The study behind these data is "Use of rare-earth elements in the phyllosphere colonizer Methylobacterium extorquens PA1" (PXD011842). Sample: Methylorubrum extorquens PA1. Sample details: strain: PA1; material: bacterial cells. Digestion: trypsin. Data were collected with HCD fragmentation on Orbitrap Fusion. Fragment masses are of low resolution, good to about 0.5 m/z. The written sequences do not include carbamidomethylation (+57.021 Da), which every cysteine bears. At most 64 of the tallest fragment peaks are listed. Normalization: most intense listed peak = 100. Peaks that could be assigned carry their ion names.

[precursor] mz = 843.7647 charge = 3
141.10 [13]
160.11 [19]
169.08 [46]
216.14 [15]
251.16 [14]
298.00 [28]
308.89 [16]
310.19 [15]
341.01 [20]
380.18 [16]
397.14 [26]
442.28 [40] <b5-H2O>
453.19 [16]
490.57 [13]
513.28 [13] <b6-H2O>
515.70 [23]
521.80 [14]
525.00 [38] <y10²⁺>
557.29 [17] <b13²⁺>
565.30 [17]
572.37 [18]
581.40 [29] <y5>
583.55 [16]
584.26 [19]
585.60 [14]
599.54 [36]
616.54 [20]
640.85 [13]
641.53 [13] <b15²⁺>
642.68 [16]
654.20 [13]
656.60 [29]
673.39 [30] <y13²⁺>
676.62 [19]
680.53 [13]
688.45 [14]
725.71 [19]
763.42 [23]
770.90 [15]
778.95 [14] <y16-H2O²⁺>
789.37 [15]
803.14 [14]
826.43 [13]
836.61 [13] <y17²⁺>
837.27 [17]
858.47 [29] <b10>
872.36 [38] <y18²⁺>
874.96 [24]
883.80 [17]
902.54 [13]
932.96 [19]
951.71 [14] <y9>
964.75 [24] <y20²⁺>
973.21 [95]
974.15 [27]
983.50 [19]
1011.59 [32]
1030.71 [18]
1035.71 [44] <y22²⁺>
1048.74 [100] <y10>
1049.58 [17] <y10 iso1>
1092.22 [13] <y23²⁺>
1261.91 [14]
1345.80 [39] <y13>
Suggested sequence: MTGGLAAGQAPASAPAEPTGPDAIHIK
Estimated confidence: 0.90
Modified residues: none
Precursor error: +1.2 ppm
Share of listed intensity explained: 36%
Bond coverage: 11 of 26
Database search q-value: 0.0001
Measured neutral mass: 2528.272 Da
Residues the ladder does not order: M1-G4, G8-Q9, P11-S13, A16-E17, T19-D22, A23-K27